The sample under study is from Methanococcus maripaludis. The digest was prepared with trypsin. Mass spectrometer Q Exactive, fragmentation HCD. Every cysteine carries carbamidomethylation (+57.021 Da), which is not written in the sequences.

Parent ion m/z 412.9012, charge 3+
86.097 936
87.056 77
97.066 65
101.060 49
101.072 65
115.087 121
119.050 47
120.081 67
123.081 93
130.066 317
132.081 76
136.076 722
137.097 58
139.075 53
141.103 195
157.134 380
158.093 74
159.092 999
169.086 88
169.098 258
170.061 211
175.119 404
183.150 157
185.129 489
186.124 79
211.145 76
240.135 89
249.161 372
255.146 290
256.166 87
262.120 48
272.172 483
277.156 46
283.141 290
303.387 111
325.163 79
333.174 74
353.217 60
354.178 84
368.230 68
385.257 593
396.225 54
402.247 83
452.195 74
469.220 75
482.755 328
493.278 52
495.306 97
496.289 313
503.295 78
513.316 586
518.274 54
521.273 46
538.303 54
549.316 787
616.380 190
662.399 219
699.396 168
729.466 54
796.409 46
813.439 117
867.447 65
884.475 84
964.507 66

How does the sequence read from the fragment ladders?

Converting the precursor at m/z 412.9012 (3+) to neutral mass gives 1235.682 Da.

y ions in order from the C-terminus, measured from water plus a proton (19.018):
y1 175.119: +156.101 = R
y2 272.172: +97.053 = P
y3 385.257: +113.085 = L/I
y4 513.316: +128.059 = Q
y5 699.396: +186.080 = W
y6 813.439: +114.043 = N
y7 884.475: +71.036 = A
MH+ exceeds the last y ion by 352.21, corresponding to an open gap

Take a proton (1.007) as the start and read the b series from the N-terminus:
b2 185.129: +184.122 = tentatively A + L/I, order unknown
b3 256.166: +71.037 = A
b4 353.217: +97.051 = P
b6 538.303: +185.086 = tentatively A + N, or G + Q, order unknown

These steps get as far as [184.122 Da]APANWQLPR, leaving the gaps open. Each L may be isoleucine.

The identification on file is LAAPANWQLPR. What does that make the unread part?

184.122: LA, 184.121 by calculation
Total: 1235.677 Da calculated, 1235.682 Da from the precursor.

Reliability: 99%
Ions assigned: 86.097 (imm. L/I), 87.056 (imm. N), 101.072 (imm. Q), 141.103 (AP-CO internal), 157.134 (a2), 158.093 (y1-NH3), 159.092 (imm. W), 169.098 (AP internal), 175.119 (y1), 183.150 (LP-CO internal), 185.129 (b2), 211.145 (LP internal), 240.135 (AAP internal), 255.146 (y2-NH3), 256.166 (b3), 272.172 (y2), 283.141 (PAN internal), 353.217 (b4), 354.178 (APAN internal), 368.230 (y3-NH3), 385.257 (y3), 469.220 (PANW internal), 482.755 (y8-NH3++), 495.306 (y4-H2O), 496.289 (y4-NH3), 513.316 (y4), 518.274 (y9-NH3++), 521.273 (b6-NH3), 538.303 (b6), 699.396 (y5), 796.409 (y6-NH3), 813.439 (y6), 867.447 (y7-NH3), 884.475 (y7), 964.507 (y8-NH3)